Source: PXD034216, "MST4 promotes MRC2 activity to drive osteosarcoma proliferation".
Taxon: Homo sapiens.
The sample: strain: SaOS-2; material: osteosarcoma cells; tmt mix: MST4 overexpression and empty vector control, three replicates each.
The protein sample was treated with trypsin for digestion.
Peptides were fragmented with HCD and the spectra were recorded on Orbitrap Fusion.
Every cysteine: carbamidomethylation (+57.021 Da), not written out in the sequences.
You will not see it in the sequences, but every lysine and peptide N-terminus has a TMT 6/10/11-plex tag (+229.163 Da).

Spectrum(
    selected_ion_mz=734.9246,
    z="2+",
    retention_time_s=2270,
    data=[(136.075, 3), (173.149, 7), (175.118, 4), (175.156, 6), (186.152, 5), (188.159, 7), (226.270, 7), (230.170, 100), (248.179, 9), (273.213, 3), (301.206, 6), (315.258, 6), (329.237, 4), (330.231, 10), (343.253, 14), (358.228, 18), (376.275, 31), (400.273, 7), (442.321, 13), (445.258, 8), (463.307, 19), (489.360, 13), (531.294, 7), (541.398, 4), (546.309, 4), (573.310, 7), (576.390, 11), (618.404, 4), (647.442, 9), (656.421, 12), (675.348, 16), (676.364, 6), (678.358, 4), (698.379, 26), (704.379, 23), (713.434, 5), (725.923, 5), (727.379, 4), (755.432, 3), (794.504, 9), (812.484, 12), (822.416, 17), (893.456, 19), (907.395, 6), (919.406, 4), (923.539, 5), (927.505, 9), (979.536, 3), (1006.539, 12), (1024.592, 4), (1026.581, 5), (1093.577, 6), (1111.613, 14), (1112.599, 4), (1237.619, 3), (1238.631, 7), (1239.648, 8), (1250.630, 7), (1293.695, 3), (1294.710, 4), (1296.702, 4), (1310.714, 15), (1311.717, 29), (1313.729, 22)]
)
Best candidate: QSTEFAISK
Match confidence: 99%
Other candidates: none close
Modifications: only the fixed ones
Molecular formula: C60[13C]8H111N13[15N]2O20
Error: +0.5 ppm
Bond coverage: 8 of 8
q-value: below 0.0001
Protein: Myotubularin-related protein 10 (MTMR10, Q9NXD2)
Residues: 514-522
Taxon: Homo sapiens
Neutral mass: 1467.835 Da
Interpreted peaks: cleaved tag = 230.170; y(1) = 376.275; b(6) = 893.456; y(2) = 463.307; b(1) = 358.228; b(5) = 822.416; b(4) = 675.348; y(8) = 1111.613; b(7) = 1006.539; y(3) = 576.390; a(1) = 330.231; y(5) = 794.504; b(2) = 445.258; b(8) = 1093.577; p-H2O^2 = 725.923; y(6) = 923.539; b(3) = 546.309; y(7) = 1024.592